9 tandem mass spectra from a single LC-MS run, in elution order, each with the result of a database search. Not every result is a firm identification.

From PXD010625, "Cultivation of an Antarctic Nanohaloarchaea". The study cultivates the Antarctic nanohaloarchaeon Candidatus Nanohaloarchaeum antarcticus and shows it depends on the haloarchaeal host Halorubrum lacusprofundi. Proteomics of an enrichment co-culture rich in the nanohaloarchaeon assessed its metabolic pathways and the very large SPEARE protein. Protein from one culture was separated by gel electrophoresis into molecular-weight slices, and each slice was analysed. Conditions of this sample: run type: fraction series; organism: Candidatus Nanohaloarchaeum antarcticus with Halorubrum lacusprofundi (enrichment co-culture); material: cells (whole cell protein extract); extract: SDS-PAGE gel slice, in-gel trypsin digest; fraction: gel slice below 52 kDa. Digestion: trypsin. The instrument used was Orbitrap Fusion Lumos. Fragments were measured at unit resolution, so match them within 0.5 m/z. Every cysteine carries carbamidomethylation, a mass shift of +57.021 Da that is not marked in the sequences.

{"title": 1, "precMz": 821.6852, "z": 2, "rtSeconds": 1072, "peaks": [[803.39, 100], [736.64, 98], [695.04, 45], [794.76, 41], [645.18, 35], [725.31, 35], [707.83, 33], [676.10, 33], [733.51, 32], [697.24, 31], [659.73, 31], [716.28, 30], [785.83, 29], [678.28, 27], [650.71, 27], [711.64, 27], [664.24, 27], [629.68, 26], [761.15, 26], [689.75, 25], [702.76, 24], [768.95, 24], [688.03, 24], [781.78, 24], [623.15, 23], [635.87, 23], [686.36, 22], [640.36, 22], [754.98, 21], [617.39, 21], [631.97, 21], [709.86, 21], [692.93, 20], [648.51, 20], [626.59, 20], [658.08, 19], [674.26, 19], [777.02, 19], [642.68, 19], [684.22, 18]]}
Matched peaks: no ion series assigned
Best candidate: none found

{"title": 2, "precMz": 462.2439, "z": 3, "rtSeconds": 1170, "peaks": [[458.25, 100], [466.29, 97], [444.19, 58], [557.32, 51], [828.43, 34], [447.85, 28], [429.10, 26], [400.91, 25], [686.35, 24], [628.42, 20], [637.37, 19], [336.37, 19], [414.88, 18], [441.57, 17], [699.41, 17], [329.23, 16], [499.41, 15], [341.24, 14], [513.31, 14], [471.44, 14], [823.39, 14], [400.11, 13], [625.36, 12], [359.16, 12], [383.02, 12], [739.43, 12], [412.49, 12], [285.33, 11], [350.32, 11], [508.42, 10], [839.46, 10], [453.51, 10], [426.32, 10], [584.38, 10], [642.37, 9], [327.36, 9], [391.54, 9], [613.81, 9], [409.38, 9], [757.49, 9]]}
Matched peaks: no ion series assigned
Best candidate: unassigned

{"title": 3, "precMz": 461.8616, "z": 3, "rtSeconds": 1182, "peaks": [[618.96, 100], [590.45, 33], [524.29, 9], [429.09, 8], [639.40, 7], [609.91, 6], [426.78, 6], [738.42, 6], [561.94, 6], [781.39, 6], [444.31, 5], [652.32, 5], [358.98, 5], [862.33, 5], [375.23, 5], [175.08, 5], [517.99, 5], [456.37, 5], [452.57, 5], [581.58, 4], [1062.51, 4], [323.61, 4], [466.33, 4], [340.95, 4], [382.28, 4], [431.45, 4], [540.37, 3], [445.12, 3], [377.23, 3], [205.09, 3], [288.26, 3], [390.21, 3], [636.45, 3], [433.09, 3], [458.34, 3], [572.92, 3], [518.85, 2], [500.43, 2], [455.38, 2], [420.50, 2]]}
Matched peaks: 175.08 (y1), 375.23 (y3), 561.94 (y9^2), 590.45 (y10^2), 618.96 (y11^2), 205.09 (b2), 738.42 (b7), 1062.51 (b10-H2O)
Best candidate: FGGSNCDRDAER (98%)

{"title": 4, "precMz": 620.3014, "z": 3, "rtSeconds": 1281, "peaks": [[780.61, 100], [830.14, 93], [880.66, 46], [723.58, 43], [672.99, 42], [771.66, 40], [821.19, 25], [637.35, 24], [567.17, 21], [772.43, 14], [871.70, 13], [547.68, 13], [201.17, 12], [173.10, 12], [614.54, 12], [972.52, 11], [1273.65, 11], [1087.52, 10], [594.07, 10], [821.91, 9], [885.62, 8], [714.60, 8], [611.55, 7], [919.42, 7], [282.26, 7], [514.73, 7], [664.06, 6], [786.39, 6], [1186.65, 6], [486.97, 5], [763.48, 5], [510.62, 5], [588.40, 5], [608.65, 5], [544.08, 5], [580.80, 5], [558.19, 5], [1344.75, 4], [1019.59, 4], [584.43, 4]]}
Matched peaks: no ion series assigned
Best candidate: no peptide assigned

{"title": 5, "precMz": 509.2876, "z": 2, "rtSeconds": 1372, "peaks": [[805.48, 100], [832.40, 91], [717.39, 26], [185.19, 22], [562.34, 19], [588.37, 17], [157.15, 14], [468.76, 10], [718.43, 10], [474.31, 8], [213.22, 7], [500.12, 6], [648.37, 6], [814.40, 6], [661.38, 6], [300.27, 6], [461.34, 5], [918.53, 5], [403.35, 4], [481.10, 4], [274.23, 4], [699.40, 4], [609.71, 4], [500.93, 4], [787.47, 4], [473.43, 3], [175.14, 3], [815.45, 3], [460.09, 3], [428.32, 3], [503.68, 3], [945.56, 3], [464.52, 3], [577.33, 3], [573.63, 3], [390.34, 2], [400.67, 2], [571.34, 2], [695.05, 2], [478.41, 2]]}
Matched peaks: 175.14 (y1), 390.34 (y3), 461.34 (y4), 562.34 (y5), 661.38 (y6), 718.43 (y7), 805.48 (y8), 403.35 (y8^2), 918.53 (y9), 213.22 (b2), 300.27 (b3), 157.15 (y1-H2O), 787.47 (y8-H2O), 185.19 (a2), 428.32 (a5)
Best candidate: VISGVTASQR (99%)

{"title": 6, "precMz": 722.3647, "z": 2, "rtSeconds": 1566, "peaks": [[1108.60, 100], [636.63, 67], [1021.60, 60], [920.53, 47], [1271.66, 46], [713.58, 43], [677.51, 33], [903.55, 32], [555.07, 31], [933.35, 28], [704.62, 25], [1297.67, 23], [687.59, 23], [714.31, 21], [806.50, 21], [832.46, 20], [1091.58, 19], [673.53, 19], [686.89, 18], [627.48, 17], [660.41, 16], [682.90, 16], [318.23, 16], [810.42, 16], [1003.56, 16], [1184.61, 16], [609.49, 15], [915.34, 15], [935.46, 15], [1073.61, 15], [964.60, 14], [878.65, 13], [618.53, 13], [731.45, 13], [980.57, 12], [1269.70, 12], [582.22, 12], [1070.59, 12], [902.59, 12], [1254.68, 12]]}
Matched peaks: 677.51 (y6), 806.50 (y7), 920.53 (y8), 1021.60 (y9), 1108.60 (y10), 555.07 (y10^2), 1271.66 (y11), 636.63 (y11^2), 686.89 (y12^2), 1070.59 (b9), 1184.61 (b11), 1297.67 (b12), 660.41 (y6-NH3), 902.59 (y8-H2O), 903.55 (y8-NH3), 1003.56 (y9-H2O), 1091.58 (y10-NH3), 1254.68 (y11-NH3), 627.48 (y11-H2O^2), 318.23 (b3-H2O), 1269.70 (a12), 713.58 (precursor-H2O^2)
Best candidate: ATYSTNEFRGGLK (99%)

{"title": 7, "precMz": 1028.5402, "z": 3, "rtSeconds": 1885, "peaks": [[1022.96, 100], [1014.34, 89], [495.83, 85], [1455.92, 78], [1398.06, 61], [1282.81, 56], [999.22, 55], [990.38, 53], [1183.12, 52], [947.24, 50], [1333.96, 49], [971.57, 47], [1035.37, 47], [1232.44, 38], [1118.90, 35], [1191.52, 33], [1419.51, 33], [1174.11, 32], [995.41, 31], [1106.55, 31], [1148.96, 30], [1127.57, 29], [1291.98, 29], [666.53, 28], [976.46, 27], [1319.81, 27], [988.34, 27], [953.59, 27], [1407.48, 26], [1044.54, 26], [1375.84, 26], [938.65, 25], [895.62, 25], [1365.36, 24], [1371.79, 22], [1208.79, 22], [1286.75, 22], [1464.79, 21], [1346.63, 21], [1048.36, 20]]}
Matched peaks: 495.83 (y9^2), 1375.84 (y14), 999.22 (y20^2), 666.53 (y20^3), 1191.52 (y24^2), 1291.98 (y26^2), 971.57 (y29^3), 1148.96 (b24^2), 1319.81 (b28^2), 1398.06 (b29^2), 1286.75 (y13-H2O), 1371.79 (a14), 990.38 (y9 or b21^2), 1127.57 (b12-NH3 or y23^2), 1022.96 (precursor-H2O^3)
Best candidate: TAVETTVEAANGRVPVIAGAADTTVSGVRDR (90%)

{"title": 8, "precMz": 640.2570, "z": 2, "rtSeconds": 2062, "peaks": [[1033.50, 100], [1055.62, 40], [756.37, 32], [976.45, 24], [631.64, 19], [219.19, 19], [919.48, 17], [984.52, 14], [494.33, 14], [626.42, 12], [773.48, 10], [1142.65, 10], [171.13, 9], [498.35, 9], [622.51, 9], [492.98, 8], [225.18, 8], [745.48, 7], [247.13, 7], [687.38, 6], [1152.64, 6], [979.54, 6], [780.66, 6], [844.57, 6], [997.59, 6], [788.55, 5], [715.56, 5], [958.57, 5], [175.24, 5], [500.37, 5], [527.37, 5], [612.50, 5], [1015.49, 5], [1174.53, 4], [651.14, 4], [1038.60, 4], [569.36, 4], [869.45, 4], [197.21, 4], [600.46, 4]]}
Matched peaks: 175.24 (y1), 494.33 (y4), 756.37 (y6), 919.48 (y7), 976.45 (y8), 1033.50 (y9), 247.13 (b2), 958.57 (y8-H2O), 1015.49 (y9-H2O), 219.19 (a2), 631.64 (precursor-H2O^2)
Best candidate: DMGGYDFGFDR (95%)

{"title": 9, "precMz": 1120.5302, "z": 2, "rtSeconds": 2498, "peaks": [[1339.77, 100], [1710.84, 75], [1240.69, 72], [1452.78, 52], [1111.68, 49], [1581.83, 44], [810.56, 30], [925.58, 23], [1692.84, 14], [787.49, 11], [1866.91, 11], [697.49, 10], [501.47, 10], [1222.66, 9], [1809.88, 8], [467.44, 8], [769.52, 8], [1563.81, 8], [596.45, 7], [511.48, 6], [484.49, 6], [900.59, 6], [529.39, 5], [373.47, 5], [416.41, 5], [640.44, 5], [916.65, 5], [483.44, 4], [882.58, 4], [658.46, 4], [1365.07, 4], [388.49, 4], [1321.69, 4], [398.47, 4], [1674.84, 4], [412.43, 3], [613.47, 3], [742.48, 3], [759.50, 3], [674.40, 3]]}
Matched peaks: no ion series assigned
Best candidate: unknown